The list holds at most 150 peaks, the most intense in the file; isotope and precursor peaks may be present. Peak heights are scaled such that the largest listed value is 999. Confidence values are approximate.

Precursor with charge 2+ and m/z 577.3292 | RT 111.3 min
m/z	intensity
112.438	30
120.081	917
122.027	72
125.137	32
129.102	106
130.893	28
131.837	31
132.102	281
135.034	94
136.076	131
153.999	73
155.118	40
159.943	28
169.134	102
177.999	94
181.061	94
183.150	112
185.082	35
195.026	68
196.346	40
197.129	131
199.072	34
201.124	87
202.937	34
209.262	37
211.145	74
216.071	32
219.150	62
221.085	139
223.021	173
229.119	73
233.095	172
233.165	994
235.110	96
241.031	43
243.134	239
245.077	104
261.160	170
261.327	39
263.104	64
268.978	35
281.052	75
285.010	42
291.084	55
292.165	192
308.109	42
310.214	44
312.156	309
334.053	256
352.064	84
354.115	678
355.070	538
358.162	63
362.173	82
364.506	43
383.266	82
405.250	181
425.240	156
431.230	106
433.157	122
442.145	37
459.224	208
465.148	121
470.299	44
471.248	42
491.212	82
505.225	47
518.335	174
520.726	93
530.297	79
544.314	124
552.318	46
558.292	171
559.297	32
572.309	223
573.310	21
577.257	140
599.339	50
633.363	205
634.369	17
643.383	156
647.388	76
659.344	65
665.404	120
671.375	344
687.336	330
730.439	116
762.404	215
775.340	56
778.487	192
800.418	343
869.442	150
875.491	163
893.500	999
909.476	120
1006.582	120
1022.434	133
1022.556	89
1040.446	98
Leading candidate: FLYKIIDEL
Assignment confidence: 99%
Error: +0.7 ppm; Matched intensity: 28%; Bond coverage: 7 of 8; Protein match: Collagen alpha-3(VI) chain (COL6A3, P12111); Location: 858-866; Protein's organism: Homo sapiens; Measured neutral mass: 1152.644 Da; Stretches of unproven order: D7-E8
Peak annotations: y_1 (132.102), y_6 (730.439), y_8 (1006.582), b_2 (261.160), b_4 (552.318), b_5 (665.404), b_6 (778.487), b_8 (1022.556), y_2-H2O (243.134), y_3-H2O (358.162), y_4-H2O (471.248), b_5-H2O (647.388), a_2 (233.165), int(LYK) (405.250), int(KIID) (470.299), int(LYKI) (518.335), imm(F) (120.081), imm(Y) (136.076)

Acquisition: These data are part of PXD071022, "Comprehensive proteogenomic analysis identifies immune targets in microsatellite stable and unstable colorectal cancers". This one is from Homo sapiens. Sample conditions: material: primary tumor tissue (rectum); clinical group: rectum adenocarcinoma; extract: HLA class I peptides (W6/32 immunoprecipitation). Digestion enzyme: none used. The experiment used Orbitrap Ascend as its mass spectrometer.